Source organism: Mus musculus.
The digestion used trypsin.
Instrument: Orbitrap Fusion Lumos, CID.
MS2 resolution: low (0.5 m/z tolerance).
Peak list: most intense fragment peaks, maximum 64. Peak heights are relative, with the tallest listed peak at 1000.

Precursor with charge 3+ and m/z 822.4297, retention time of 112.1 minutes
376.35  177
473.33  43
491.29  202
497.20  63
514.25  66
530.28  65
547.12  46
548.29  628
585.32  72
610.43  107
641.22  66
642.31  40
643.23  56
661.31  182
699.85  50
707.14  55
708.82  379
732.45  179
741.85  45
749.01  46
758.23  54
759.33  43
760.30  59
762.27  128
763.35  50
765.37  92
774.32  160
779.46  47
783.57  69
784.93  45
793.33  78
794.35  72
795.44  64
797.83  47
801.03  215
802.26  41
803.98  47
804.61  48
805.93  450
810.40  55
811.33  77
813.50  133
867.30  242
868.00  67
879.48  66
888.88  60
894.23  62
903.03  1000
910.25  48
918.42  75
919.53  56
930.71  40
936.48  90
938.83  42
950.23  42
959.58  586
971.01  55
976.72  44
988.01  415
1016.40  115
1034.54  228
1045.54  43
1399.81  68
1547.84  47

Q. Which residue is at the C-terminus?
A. K, that is, lysine.

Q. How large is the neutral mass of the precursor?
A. In daltons, 2464.267, from (m/z − 1.00728) × 3.

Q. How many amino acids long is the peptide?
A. The peptide is 19 residues long.

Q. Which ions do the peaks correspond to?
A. 376.35 y1, 473.33 y2-H2O, 491.29 y2, 497.20 b3-NH3, 514.25 b3, 530.28 y3-H2O, 548.29 y3, 585.32 b4, 661.31 y4, 699.85 b12-H2O 2+, 708.82 b12 2+, 732.45 y5 or b5, 765.37 y12 2+ or b13-H2O 2+, 774.32 b13 2+, 784.93 y13-H2O 2+, 867.30 y14 2+ or b14 2+, 879.48 b6, 903.03 b15 2+, 936.48 b7, 959.58 b16 2+, 976.72 y16 2+, 988.01 b17 2+, 1016.40 b8-NH3, 1045.54 b18 2+, 1547.84 b13

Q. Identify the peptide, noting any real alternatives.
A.
- [+229.1629]-NGIAFM[+15.9949]GPPSQAMWALGDK[+229.1629] (confident)

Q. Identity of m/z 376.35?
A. The ion at m/z 376.35 is y1, corresponding to the last residue (K), charge 1+.

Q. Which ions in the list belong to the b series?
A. b3, b4, b6, b7, b12, b13, b15, b16, b17 and b18.